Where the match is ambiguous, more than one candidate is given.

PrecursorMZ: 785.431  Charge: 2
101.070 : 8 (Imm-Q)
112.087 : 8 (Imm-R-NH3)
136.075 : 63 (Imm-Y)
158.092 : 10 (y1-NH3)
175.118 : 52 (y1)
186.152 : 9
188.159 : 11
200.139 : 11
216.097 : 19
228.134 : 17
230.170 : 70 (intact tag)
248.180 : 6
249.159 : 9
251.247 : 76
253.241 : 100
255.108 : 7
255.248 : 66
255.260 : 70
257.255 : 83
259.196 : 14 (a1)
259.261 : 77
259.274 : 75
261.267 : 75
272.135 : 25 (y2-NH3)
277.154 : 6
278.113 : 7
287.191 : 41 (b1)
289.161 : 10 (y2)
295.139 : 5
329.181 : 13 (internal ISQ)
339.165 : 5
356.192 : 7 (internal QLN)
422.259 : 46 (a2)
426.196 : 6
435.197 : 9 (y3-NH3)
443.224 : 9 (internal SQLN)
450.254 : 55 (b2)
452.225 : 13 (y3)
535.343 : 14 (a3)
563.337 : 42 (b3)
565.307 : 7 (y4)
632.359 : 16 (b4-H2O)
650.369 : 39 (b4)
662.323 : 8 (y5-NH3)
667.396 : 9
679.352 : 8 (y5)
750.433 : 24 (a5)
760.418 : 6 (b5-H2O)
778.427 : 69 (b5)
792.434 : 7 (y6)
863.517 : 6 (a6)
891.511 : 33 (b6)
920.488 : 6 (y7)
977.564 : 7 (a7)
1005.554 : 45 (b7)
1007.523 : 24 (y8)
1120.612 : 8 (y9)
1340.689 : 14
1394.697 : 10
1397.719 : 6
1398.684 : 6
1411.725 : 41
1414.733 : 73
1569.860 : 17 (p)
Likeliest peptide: (tmt)-GYISQLNIYNR (99%)
Theoretical neutral mass: 1568.8514 Da
Bond coverage: 10 of 10
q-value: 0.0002
Protein match: Uncharacterized protein (MGAL_10B058600, A0A8B6F3H4)
Residues: 449-459
Protein's organism: Mytilus galloprovincialis

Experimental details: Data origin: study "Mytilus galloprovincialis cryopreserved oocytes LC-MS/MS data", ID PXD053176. The sample material stems from Mytilus galloprovincialis. Conditions of this sample: material: oocytes; multiplexed conditions: seawater control, DMSO 1.5 M, ethylene glycol 1.5 M, each cryoprotectant with flash freezing or monitored slow freezing; fraction: 5. Proteins were proteolysed with trypsin. Note that the instrument was LTQ Orbitrap Elite.